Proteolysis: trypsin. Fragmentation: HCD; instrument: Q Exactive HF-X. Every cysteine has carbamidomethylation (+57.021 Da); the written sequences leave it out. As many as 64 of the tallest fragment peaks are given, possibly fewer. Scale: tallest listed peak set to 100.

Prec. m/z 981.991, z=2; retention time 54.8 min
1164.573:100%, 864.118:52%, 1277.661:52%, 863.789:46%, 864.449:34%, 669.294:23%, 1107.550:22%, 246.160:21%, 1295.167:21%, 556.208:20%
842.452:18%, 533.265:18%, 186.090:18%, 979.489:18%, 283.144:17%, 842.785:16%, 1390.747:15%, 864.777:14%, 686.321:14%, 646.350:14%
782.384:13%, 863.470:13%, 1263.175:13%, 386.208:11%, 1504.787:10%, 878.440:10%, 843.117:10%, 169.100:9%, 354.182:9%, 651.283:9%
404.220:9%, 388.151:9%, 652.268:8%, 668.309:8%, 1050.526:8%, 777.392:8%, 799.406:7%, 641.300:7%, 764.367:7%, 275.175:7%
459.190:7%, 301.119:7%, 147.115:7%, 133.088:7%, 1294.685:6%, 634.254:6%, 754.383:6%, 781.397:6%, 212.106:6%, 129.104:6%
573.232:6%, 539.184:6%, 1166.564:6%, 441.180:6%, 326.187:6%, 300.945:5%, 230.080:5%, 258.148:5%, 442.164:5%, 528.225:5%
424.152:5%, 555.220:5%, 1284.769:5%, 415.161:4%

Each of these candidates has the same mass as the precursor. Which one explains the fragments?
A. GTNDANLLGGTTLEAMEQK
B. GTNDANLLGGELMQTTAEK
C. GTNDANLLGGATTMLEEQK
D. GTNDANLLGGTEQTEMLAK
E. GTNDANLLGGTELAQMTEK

C = GTNDANLLGGATTMLEEQK. Compare the matched b and y ions: 14 for A, 12 for B, 19 for C, 12 for D and 12 for E.

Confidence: very strong
Labelled peaks: y1 = 147.115 | y2 = 275.175 | y3 = 404.220 | y4 = 533.265 | y5 = 646.350 | y6 = 777.392 | y7 = 878.440 | y8 = 979.489 | y9 = 1050.526 | y10 = 1107.550 | y11 = 1164.573 | y12 = 1277.661 | y13 = 1390.747 | y14 = 1504.787 | b4 = 388.151 | b5 = 459.190 | b6 = 573.232 | b7 = 686.321 | b8 = 799.406 | y1-H2O = 129.104 | y2-NH3 = 258.148 | y3-H2O = 386.208 | b5-H2O = 441.180 | b5-NH3 = 442.164 | b6-H2O = 555.220 | b6-NH3 = 556.208 | b7-H2O = 668.309 | b7-NH3 = 669.294 | b8-H2O = 781.397 | b8-NH3 = 782.384 | int. AN = 186.090 | int. ND = 230.080 | int. NDA = 301.119 | int. NDAN = 415.161